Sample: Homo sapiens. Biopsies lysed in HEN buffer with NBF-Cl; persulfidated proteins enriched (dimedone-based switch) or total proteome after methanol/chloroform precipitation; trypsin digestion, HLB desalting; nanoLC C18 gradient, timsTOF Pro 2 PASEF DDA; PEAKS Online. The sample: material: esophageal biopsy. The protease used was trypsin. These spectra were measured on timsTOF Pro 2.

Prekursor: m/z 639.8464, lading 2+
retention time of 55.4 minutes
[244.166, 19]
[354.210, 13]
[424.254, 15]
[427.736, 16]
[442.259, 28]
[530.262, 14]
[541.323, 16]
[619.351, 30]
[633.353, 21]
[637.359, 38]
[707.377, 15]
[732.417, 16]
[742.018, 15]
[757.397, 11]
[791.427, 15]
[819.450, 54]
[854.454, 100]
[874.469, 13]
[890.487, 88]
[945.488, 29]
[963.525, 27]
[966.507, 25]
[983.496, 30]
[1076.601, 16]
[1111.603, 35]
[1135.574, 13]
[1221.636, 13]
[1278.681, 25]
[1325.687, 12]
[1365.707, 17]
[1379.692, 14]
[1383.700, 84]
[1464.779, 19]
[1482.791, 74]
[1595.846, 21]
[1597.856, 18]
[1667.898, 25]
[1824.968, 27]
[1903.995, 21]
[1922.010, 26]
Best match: STSLASVSQLASK (confidence 90%)
Modifications: none
Calculated mass: 1277.6827 Da
Error: -3.5 ppm
Cleavages seen: 4 of 12
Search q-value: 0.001
Source protein: CDKN2A-interacting protein (CDKN2AIP, Q9NXV6)
Location: 387-399
Taxon: Homo sapiens
Neutral mass: 1277.678 Da
Order not fixed by the main ion series: S1-L4, S8-K13
Labelled peaks:
ion	m/z
y6	633.35
y7	732.42
y8	819.45
y9	890.49